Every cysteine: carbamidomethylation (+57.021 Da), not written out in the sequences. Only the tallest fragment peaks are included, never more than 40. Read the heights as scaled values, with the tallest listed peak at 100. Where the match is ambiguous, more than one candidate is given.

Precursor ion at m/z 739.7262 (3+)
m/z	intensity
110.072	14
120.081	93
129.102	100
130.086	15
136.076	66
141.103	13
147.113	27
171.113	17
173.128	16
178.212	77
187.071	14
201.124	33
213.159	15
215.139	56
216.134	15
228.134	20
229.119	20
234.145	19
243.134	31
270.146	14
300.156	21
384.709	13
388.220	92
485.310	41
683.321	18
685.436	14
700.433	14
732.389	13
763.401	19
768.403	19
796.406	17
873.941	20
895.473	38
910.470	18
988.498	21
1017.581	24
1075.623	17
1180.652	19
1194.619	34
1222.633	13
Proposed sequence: unknown
Measured neutral mass: 2216.157 Da

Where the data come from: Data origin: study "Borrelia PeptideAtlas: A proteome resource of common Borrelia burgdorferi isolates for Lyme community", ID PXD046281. The sample under study is from Borreliella burgdorferi. The sample: run type: fraction series; strain: B31-5A4; extract: total proteome, high pH reversed-phase fractionation; fraction: fraction 12.